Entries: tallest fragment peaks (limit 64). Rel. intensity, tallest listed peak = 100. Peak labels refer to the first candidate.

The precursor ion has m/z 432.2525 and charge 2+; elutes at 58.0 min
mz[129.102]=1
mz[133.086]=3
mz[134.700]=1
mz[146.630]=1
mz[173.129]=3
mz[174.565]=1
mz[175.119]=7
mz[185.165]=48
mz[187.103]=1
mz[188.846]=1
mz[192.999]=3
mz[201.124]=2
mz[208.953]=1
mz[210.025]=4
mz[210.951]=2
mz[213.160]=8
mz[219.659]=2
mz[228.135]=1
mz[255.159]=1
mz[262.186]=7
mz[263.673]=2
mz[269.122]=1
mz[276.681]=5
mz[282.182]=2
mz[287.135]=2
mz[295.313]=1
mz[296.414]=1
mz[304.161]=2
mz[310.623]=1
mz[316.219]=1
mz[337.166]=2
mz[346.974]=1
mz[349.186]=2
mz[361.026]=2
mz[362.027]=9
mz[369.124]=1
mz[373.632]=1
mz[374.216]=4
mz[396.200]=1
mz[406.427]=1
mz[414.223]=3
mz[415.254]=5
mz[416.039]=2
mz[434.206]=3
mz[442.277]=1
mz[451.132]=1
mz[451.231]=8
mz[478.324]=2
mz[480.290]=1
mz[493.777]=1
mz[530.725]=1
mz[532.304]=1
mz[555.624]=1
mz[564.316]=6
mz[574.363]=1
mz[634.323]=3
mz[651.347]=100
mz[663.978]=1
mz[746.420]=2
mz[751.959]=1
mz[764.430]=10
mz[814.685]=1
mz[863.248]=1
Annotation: internal IS-CO = 173.129, y1 = 175.119, a2 = 185.165, internal IS = 201.124, b2 = 213.160, b3-H2O = 282.182, y2-NH3 = 287.135, y2 = 304.161, y3-NH3 = 434.206, y3 = 451.231, y4 = 564.316, y5-NH3 = 634.323, y5 = 651.347, y6-H2O = 746.420, y6 = 764.430
Sequence: VISLFER (secure, 99%)
Elemental formula: C40H66N10O11; Precursor mass error: -0.9 ppm; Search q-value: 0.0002; Protein: Cobalamin biosynthesis protein CobD (cobD, Q3ZX56); Residues: 33-39

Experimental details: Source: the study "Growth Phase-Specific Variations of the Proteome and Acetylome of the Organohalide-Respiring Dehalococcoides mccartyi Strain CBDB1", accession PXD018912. The biological material was derived from Dehalococcoides mccartyi CBDB1. The proteins were cleaved with trypsin.